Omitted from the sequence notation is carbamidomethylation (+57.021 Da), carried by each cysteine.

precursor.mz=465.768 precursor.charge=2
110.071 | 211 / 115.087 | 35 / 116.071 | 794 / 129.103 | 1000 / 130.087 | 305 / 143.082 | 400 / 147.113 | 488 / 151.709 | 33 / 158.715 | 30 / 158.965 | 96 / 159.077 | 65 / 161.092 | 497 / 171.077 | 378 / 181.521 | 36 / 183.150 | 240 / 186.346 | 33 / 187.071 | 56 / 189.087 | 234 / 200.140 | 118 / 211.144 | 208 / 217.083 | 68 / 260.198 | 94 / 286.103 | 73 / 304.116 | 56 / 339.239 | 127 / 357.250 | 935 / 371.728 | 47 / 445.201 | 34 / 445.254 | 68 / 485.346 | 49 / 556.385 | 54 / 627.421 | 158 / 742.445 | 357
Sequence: STDAAKPIK, 99%
Modified residues: none | Chemical formula: C40H71N11O14 | Protein: Glyceraldehyde-3-phosphate dehydrogenase (HMPREF9195_01187, A0AA87NQA6) | Measured neutral mass: 929.521 Da | Order taken from the database: S1-T2
Assignments:
m/z 115.09: internal-AA-CO
m/z 129.10: y1-H2O
m/z 130.09: y1-NH3
m/z 143.08: internal-AA
m/z 147.11: y1
m/z 159.08: internal-DA-CO
m/z 161.09: a2
m/z 171.08: b2-H2O
m/z 183.15: internal-PI-CO
m/z 187.07: internal-DA
m/z 189.09: b2
m/z 200.14: internal-AK
m/z 211.14: internal-PI
m/z 217.08: internal-TD
m/z 260.20: y2
m/z 286.10: b3-H2O
m/z 304.12: b3
m/z 339.24: y3-H2O
m/z 357.25: y3
m/z 371.73: y7 2+
m/z 485.35: y4
m/z 556.39: y5
m/z 627.42: y6
m/z 742.45: y7

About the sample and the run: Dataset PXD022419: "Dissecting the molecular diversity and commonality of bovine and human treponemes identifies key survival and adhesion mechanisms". Conditions of this sample: material: cell pellet. The proteins had been digested by trypsin. These spectra were measured on Q Exactive.